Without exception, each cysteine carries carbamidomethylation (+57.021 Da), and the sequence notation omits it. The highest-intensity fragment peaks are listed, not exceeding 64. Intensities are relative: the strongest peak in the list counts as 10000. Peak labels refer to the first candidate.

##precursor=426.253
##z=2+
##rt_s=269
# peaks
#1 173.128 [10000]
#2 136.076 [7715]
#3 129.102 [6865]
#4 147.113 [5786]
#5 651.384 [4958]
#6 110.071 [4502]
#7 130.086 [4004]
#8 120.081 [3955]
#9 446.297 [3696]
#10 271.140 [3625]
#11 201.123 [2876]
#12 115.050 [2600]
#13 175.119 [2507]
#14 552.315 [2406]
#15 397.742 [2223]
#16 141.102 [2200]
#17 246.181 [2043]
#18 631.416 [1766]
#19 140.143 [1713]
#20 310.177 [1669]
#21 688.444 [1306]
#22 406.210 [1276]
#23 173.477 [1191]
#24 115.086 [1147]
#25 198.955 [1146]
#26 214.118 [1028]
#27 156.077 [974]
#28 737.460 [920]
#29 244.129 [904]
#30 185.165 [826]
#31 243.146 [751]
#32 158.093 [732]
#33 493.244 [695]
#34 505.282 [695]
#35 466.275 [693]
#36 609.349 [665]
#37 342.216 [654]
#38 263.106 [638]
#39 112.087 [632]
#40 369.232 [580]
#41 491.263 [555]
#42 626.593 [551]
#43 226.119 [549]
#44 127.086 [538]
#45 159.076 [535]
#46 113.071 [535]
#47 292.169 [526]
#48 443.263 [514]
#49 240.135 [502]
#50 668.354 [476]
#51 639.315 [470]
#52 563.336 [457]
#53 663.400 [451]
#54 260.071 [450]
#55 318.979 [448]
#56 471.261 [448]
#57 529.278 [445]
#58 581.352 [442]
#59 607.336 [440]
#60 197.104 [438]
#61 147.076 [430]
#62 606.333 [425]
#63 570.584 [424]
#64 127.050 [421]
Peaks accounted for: 147.113 is y1 +K; 310.177 is y2 +Y; 737.460 is y6; 369.232 is y6++; 243.146 is b2 +NK; 342.216 is b3 +V; 129.102 is y1-H2O; 130.086 is y1-NH3; 226.119 is b2-NH3; 136.076 is immonium Y
Candidate peptides:
  NKVSLYK (very likely)
Mods: none
Share of listed intensity explained: 28%
Backbone bonds with an ion: 5 of 6
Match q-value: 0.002
Protein: Flavin-containing monooxygenase 5 (Fmo5, P97872)
Precursor neutral mass: 850.491 Da
Residues the ladder does not order: S4-L5

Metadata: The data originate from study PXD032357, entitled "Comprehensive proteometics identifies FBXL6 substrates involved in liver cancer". Species: Mus musculus. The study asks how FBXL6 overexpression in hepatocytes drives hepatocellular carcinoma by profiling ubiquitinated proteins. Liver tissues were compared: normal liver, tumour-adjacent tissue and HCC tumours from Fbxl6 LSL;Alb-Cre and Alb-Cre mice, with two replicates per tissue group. Recorded for this sample: material: liver tissue; health: tumour-adjacent tissue. Digestion was done with trypsin. MS2 spectra: HCD, acquired on Orbitrap Fusion.